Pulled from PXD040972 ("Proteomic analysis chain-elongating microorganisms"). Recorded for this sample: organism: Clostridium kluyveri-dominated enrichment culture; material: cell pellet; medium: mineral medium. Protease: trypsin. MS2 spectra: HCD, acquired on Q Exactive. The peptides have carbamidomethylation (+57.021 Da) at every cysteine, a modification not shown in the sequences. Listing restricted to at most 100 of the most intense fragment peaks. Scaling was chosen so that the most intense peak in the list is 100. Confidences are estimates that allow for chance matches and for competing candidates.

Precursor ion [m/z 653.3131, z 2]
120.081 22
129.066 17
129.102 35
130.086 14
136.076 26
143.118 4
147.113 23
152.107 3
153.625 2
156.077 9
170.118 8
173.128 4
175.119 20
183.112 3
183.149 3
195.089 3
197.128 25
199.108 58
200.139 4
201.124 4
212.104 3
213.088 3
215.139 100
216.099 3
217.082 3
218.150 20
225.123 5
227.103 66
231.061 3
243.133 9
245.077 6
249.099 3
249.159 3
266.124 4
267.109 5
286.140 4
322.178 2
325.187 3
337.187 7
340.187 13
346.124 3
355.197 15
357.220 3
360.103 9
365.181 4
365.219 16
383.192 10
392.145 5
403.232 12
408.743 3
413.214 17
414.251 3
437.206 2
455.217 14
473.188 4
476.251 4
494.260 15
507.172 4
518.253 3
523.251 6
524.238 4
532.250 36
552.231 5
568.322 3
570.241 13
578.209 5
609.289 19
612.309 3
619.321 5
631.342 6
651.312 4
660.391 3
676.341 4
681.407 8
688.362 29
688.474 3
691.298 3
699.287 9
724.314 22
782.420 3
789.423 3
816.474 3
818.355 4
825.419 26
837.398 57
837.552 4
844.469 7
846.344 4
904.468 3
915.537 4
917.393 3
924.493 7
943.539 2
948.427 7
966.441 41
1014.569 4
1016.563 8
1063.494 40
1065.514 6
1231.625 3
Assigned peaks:
F immonium 120.08
y1-H2O 129.10
y1-NH3 130.09
y1 147.11
int(PE-CO) 199.11
y2-H2O 200.14
y2-NH3 201.12
a2 215.14
int(DE-CO) 217.08
y2 218.15
b2-H2O 225.12
int(PE) 227.10
int(DD) 231.06
b2 243.13
int(DE) 245.08
b3-H2O 322.18
b3 340.19
int(DDE) 360.10
y3 365.22
int(DEF) 392.15
int(PELD) 455.22
int(ELDD) 473.19
y4-H2O 476.25
y4 494.26
int(DDEF) 507.17
y9-H2O 2+ 523.25
y9 2+ 532.25
int(PELDD) 570.24
y5 609.29
int(PELDDE) 699.29
y6 724.31
y7 837.40
y8-H2O 948.43
y8 966.44
y9 1063.49
Putative peptide: EIPELDDEFAK - confident
Molecular formula: C58H88N12O22 | Calculated monoisotopic mass: 1304.6136 Da | Precursor error: -1.5 ppm | Share of listed intensity explained: 63% | Cleavages seen: 9 of 10 | Observed mass: 1304.612 Da | Residues the ladder does not order: E1-I2